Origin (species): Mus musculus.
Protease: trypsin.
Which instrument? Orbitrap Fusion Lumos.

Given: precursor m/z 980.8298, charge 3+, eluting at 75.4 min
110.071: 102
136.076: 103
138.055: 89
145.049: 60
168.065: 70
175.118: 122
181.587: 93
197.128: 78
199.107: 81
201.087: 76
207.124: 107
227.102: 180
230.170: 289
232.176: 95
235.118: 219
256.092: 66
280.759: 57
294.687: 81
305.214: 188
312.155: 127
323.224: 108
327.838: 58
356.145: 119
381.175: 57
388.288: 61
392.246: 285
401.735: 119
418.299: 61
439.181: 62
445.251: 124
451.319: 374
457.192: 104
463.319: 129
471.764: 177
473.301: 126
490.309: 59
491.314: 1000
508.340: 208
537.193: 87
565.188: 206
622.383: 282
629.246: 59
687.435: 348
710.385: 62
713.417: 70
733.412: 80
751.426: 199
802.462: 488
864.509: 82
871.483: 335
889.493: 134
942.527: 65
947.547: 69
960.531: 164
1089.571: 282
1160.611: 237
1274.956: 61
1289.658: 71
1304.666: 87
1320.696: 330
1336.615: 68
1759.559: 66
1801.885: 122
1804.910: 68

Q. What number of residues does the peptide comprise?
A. Residues: 23.

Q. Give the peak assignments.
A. 451.319 = y1 | 508.340 = y2 | 622.383 = y3 | 751.426 = y4 | 864.509 = y5 | 1320.696 = y9 | 392.246 = b1 | 491.314 = b2 | 687.435 = b4 | 802.462 = b5 | 889.493 = b6 | 960.531 = b7 | 1089.571 = b8 | 1160.611 = b9 | 733.412 = y4-H2O | 947.547 = y6-H2O | 473.301 = b2-H2O | 871.483 = b6-H2O | 942.527 = b7-H2O | 463.319 = a2 | 197.128 = internal-VP | 199.107 = internal-PE-CO | 201.087 = internal-AE | 227.102 = internal-PE | 312.155 = internal-PVD | 356.145 = internal-PEE | 457.192 = internal-PEET | 305.214 = cleaved tag

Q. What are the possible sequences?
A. [TMTpro]-SVPVDSAEAQSGGMPEETLENGK[TMTpro]
Probability correct: 0.99

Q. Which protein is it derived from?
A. ATP-dependent RNA helicase DDX18 (Ddx18, Q8K363), residues 60 to 82.

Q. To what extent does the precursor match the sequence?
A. Theoretical m/z 980.8299; mass error -0.1 ppm.

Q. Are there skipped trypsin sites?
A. The peptide contains none.

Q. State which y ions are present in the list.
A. y1, y2, y3, y4, y5 and y9.